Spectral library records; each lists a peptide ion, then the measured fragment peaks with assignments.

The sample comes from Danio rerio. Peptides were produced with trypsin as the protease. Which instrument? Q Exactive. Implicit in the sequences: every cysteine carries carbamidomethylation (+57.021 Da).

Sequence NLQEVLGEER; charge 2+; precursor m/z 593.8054
84.045:18% [E-H2O immonium] 84.081:18% 86.097:100% [L/I immonium]
88.040:10% 100.076:5% 101.071:22% [Q immonium]
102.055:14% [E immonium] 110.071:19% 120.081:28%
129.102:24% 130.086:12% 133.042:5%
136.075:42% 145.097:7% 147.113:18%
155.082:5% 155.118:5% 157.097:13%
157.133:7% 159.076:5% [GE-CO internal] 159.091:13%
173.092:9% 173.127:9% 175.119:16% [y1]
183.112:14% 185.127:5% 185.164:5%
186.123:5% 187.071:8% [GE internal] 187.107:6%
197.128:5% 199.180:11% 200.139:46% [a2]
201.123:12% 204.134:8% 215.139:7%
216.098:5% 218.149:5% 228.134:14% [b2]
237.122:6% 242.149:6% [LQ internal] 254.149:7%
258.107:7% [QE internal] 265.118:15% 286.138:8%
304.160:11% [y2] 339.164:5% [b3-NH3] 356.192:7% [b3]
390.199:5% 471.236:8% [y8-H2O^2+] 485.232:5% [b4]
490.224:21% [y4] 551.320:5% 576.318:5%
603.309:22% [y5] 648.349:5% 702.376:19% [y6]
706.357:6% 831.418:27% [y7] 892.440:9%
913.473:8% 942.450:10% [y8-NH3] 959.477:26% [y8]
1082.548:6%
Confidence in the match: almost certain

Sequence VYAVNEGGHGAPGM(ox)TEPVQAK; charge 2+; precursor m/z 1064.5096
147.112:9% [y1] 175.119:14% 197.129:11%
218.149:11% [y2] 235.144:25% [a2] 263.138:25% [b2]
308.089:88% 325.187:28% [PVQ internal] 328.198:19% [y3-H2O]
329.182:27% [y3-NH3] 334.175:42% [b3] 346.209:35% [y3]
397.254:25% 542.328:73% [y5] 749.347:9%
777.364:17% 790.367:9% [b8] 805.364:32%
859.451:9% 865.918:11% [y18-CH4SO^2+] 897.924:15% [y18^2+]
899.428:24% 901.456:13% [y8-H2O] 918.448:23%
919.439:24% [y8] 927.426:35% [b9] 931.485:25%
933.456:11% [y19^2+] 937.461:66% 949.442:12%
951.456:12% 956.444:12% 960.460:13%
984.450:34% [b10] 986.425:24% 989.492:10%
1000.553:83% 1001.533:61% 1002.559:11%
1009.530:64% [y10-CH4SO] 1010.517:42% 1023.504:13%
1024.520:13% 1027.488:23% [a11] 1029.512:10%
1032.512:56% [prec-CH4SO^2+] 1046.550:17% 1047.511:29%
1051.550:10% 1055.490:100% [b11] 1066.582:19%
1073.529:50% [y10] 1080.564:14% [y11-CH4SO] 1137.610:18%
1138.590:13% 1201.591:30% [y12] 1210.607:12%
1211.637:11% 1388.681:16% [y15-CH4SO] 1395.635:12%
1522.689:11% [b16-CH4SO] 1523.715:16% 1586.709:24% [b16]
1587.693:14%
Confidence in the match: almost certain

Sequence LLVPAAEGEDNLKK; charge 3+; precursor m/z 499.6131
110.071:30% 120.081:29% 127.087:7%
129.102:62% [y1-H2O] 130.086:23% [y1-NH3] 133.061:9%
136.076:47% 141.102:22% 143.118:20%
147.113:34% [y1] 157.133:8% 169.097:27%
169.133:9% 171.113:7% 173.128:15%
175.119:28% 185.165:7% 187.107:59%
187.143:8% 189.087:7% 197.128:13%
198.149:100% 199.107:9% 199.180:51% [a2]
200.139:7% 201.123:16% 215.104:9%
215.139:11% 218.150:13% 223.155:8%
226.118:8% 227.175:40% [b2] 228.135:7%
232.141:7% 240.134:15% [PAA internal] 244.092:8%
244.165:12% 249.159:8% 251.102:8%
251.149:8% 265.118:8% 267.115:8%
275.210:7% [y2] 282.181:8% 353.220:7%
390.723:7% 391.199:10% 414.251:14%
586.300:38% [y11^2+] 591.290:9% 608.311:10%
655.283:9% 657.358:7% 702.326:7%
704.393:14% 720.330:30% 771.375:10%
779.429:7% 780.430:10% 784.322:22%
803.425:13% [y7] 932.468:9% [y8] 1003.504:21% [y9]
1074.546:15% [y10]
Confidence in the match: highly likely

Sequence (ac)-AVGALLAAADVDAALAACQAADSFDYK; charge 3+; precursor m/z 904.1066
187.108:3% 197.128:3% 201.123:3%
213.123:11% [b2] 217.436:3% 228.134:4% [VGA internal]
229.118:3% 234.144:3% 242.149:4% [a3]
256.165:4% [LAA internal] 258.108:10% [AAD internal] 270.144:68% [b3]
286.139:3% [ADV internal] 308.089:4% 310.176:16% [y2]
311.174:3% 327.202:4% [LAAA internal] 329.144:6% [AAAD internal]
330.129:3% [DVD internal] 341.181:100% [b4] 341.215:4% [VGAL internal]
357.176:5% [AADV internal] 360.132:4% [ACQ internal] 371.190:5% [DAAL internal]
400.182:3% 401.165:4% [ADVD internal] 425.201:6% [y3]
428.213:3% 442.227:5% 454.266:65% [b5]
472.203:8% 498.221:3% 503.292:4%
513.266:3% 543.240:8% 567.351:30% [b6]
572.268:6% [y4] 585.289:4% 614.279:9%
615.293:4% 638.391:18% [b7] 656.326:6%
659.304:18% [y5] 685.310:6% 709.434:7%
727.361:8% 774.329:13% [y6] 798.399:8%
845.365:16% [y7] 869.439:4% 916.399:15% [y8]
1002.561:3% 1027.434:5% [y9-NH3] 1044.464:7% [y9]
1117.581:5% 1187.476:4% [y10-NH3] 1204.493:18% [y10]
1206.520:4% 1275.528:27% [y11] 1346.566:29% [y12]
1459.651:14% [y13] 1530.684:8% [y14] 1601.727:4% [y15]
1716.739:6% [y16]
Confidence in the match: almost certain

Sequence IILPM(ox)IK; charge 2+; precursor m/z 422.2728
68.785:9% 68.789:3% 69.070:3%
70.066:11% [P immonium] 72.081:25% 74.061:2%
81.070:2% 84.045:2% 84.081:9% [K-NH3 immonium]
86.097:100% [L/I immonium] 110.071:3% 120.081:4%
123.117:18% 129.102:5% [y1-H2O] 136.075:21%
143.094:13% 143.117:8% 145.049:8%
147.112:4% [y1] 157.134:3% 159.065:4%
159.092:2% 171.112:7% 173.128:7%
175.118:3% 183.112:2% 184.133:19%
185.164:2% 199.180:41% [a2] 201.123:4%
202.107:15% 216.122:20% 227.175:14% [b2]
245.095:8% 250.154:48% 254.150:3%
255.144:4% 260.196:2% [y2] 263.162:3%
269.160:2% 272.170:3% 291.192:3%
294.180:2% 306.116:3% 315.167:23%
324.219:3% 341.243:2% 343.232:2% [y3-CH4SO]
346.149:19% 358.177:4% [LPM(ox) internal] 363.217:2%
407.226:3% 416.226:8% 440.286:12% [y4-CH4SO]
459.271:3% 472.288:14% 504.284:21% [y4]
519.266:4% 535.360:3% 546.252:5%
553.370:9% [y5-CH4SO] 571.356:4% 617.367:10% [y5]
672.405:5%
Confidence in the match: almost certain